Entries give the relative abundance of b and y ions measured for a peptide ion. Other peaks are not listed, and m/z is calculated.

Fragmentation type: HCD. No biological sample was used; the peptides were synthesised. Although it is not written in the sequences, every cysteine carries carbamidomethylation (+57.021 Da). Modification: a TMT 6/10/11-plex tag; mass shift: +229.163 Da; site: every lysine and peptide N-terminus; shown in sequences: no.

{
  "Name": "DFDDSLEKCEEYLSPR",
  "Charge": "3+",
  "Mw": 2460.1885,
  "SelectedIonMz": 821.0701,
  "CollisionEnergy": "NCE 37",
  "data": {"175.119": [33, "y1"],"272.172": [43, "y2"],"345.197": [69, "b1"],"359.204": [27, "y3"],"472.288": [15, "y4"],"492.266": [13, "b2"],"607.292": [74, "b3"],"635.351": [51, "y5"],"704.872": [32, "b8^2+"],"705.866": [37, "y9^2+"],"722.319": [100, "b4"],"764.394": [31, "y6"],"770.387": [13, "y10^2+"],"784.887": [11, "b9^2+"],"809.352": [36, "b5"],"826.929": [8, "y11^2+"],"849.408": [33, "b10^2+"],"870.445": [73, "y12^2+"],"893.436": [14, "y7"],"913.930": [78, "b11^2+"],"922.436": [17, "b6"],"927.959": [33, "y13^2+"],"985.472": [7, "y14^2+"],"995.461": [39, "b12^2+"],"1051.478": [24, "b7"],"1052.003": [15, "b13^2+"],"1053.467": [24, "y8"],"1059.007": [25, "y15^2+"],"1095.519": [9, "b14^2+"],"1144.046": [26, "b15^2+"],"1410.725": [5, "y9"],"1539.767": [3, "y10"],"1568.767": [1, "b9"],"1697.809": [4, "b10"]}
}

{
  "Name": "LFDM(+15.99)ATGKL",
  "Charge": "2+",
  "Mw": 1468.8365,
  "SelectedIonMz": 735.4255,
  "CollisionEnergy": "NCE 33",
  "data": {"343.254": [59, "b1"],"489.360": [6, "y2"],"490.323": [23, "b2"],"546.381": [28, "y3"],"605.350": [100, "b3"],"647.429": [27, "y4"],"669.878": [17, "b8^2+"],"718.466": [23, "y5"],"752.385": [6, "b4"],"823.422": [5, "b5"],"865.501": [23, "y6"],"924.470": [3, "b6"],"980.528": [7, "y7"],"981.491": [3, "b7"],"1127.597": [14, "y8"]}
}

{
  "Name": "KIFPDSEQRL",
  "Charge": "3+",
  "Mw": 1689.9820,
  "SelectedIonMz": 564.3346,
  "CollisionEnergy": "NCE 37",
  "data": {"132.102": [7, "y1"],"288.203": [4, "y2"],"294.218": [59, "b1^2+"],"350.760": [68, "b2^2+"],"416.262": [49, "y3"],"422.712": [6, "y7^2+"],"424.294": [79, "b3^2+"],"472.820": [1, "b4^2+"],"530.334": [100, "b5^2+"],"573.850": [25, "b6^2+"],"587.428": [14, "b1"],"632.336": [62, "y5"],"638.371": [44, "b7^2+"],"700.512": [5, "b2"],"702.400": [10, "b8^2+"],"747.363": [8, "y6"],"844.416": [38, "y7"],"847.581": [5, "b3"],"991.484": [12, "y8"],"1104.568": [7, "y9"]}
}

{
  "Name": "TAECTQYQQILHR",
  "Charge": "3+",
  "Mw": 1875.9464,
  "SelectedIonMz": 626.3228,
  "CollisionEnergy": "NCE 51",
  "data": {"175.119": [64, "y1"],"312.178": [19, "y2"],"331.218": [53, "b1"],"402.255": [100, "b2"],"425.262": [16, "y3"],"531.298": [94, "b3"],"538.346": [10, "y4"],"666.405": [7, "y5"],"691.328": [24, "b4"],"792.376": [7, "b5"],"794.463": [5, "y6"],"920.435": [4, "b6"],"957.526": [3, "y7"]}
}

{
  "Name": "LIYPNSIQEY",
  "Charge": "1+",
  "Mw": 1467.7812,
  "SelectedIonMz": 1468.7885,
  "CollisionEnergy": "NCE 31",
  "data": {"182.081": [2, "y1"],"343.254": [47, "b1"],"439.182": [3, "y3"],"456.338": [86, "b2"],"619.402": [100, "b3"],"716.454": [3, "b4"],"830.497": [18, "b5"],"850.394": [18, "y7"],"917.529": [35, "b6"],"1013.457": [8, "y8"],"1030.613": [19, "b7"],"1158.672": [16, "b8"],"1287.715": [14, "b9"]}
}

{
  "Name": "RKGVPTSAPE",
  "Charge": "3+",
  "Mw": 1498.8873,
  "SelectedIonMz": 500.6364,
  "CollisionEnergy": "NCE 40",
  "data": {"148.060": [3, "y1"],"245.113": [100, "y2"],"316.150": [3, "y3"],"400.779": [1, "b3^2+"],"450.313": [9, "b4^2+"],"498.840": [2, "b5^2+"],"549.363": [15, "b6^2+"],"592.879": [61, "b7^2+"],"628.398": [20, "b8^2+"],"757.373": [1, "y8"],"899.619": [1, "b4"]}
}

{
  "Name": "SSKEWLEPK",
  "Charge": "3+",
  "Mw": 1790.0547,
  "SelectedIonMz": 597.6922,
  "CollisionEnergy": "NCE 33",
  "data": {"237.168": [4, "y2^2+"],"317.202": [11, "b1"],"376.276": [15, "y1"],"381.250": [9, "b3^2+"],"404.234": [2, "b2"],"445.771": [50, "b4^2+"],"473.328": [100, "y2"],"538.811": [47, "b5^2+"],"595.353": [51, "b6^2+"],"602.371": [25, "y3"],"659.874": [97, "b7^2+"],"694.421": [4, "y7^2+"],"708.400": [4, "b8^2+"],"715.455": [14, "y4"],"737.937": [9, "y8^2+"],"890.535": [2, "b4"],"901.534": [10, "y5"],"1189.698": [2, "b6"],"1318.741": [6, "b7"]}
}

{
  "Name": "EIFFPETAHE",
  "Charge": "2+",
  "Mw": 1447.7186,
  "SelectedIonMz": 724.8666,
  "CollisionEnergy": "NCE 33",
  "data": {"285.119": [73, "y2"],"356.156": [16, "y3"],"359.213": [19, "b1"],"457.204": [8, "y4"],"472.297": [20, "b2"],"619.365": [49, "b3"],"651.340": [7, "b9^2+"],"683.299": [16, "y6"],"766.434": [100, "b4"],"830.368": [3, "y7"],"977.436": [2, "y8"],"992.529": [20, "b6"],"1093.577": [22, "b7"],"1164.614": [32, "b8"]}
}

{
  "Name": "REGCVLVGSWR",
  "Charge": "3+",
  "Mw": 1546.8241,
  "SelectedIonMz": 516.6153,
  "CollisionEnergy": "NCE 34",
  "data": {"175.119": [63, "y1"],"193.639": [6, "b1^2+"],"258.161": [8, "b2^2+"],"286.671": [12, "b3^2+"],"361.198": [5, "y2"],"366.687": [28, "b4^2+"],"416.221": [37, "b5^2+"],"448.230": [10, "y3"],"472.763": [65, "b6^2+"],"505.252": [100, "y4"],"522.297": [36, "b7^2+"],"550.808": [43, "b8^2+"],"572.335": [20, "b3"],"594.324": [49, "b9^2+"],"604.320": [95, "y5"],"687.364": [25, "b10^2+"],"717.404": [54, "y6"],"816.473": [11, "y7"],"831.434": [9, "b5"],"944.518": [7, "b6"],"1033.525": [4, "y9"],"1100.608": [4, "b8"]}
}